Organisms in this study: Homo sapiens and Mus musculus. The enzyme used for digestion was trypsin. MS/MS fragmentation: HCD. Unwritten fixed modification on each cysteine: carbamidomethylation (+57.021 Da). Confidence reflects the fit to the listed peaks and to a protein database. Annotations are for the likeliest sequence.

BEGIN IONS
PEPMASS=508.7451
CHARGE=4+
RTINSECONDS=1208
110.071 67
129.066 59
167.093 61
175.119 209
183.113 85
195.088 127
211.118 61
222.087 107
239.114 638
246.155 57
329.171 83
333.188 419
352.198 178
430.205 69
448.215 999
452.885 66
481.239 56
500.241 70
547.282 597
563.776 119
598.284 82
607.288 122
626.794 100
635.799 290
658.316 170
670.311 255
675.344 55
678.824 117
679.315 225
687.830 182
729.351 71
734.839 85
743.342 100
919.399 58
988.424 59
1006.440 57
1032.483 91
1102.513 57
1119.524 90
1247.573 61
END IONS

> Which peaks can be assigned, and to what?
* 175.119 = y_1+ +R
* 246.155 = y_2+ +A
* 333.188 = y_3+ +S
* 448.215 = y_4+ +D
* 547.282 = y_5+ +V
* 675.344 = y_6+ +Q
* 239.114 = b_2+ +TH
* 352.198 = b_3+ +L
* 481.239 = b_4+ +E
* 563.776 = b_10++
* 607.288 = b_11++ +S
* 635.799 = b_12++ +G
* 679.315 = b_13++ +S
* 743.342 = b_14++ +Q
* 430.205 = y_4-H2O+
* 658.316 = y_6-NH3+
* 329.171 = y_6-H2O++
* 598.284 = b_11-H2O++
* 626.794 = b_12-H2O++
* 670.311 = b_13-H2O++
* 211.118 = a_2+
* 110.071 = immonium H

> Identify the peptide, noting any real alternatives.
THLENNRFGGSGSQVDSAR
Conf.: confident, 99%
Close rivals: none found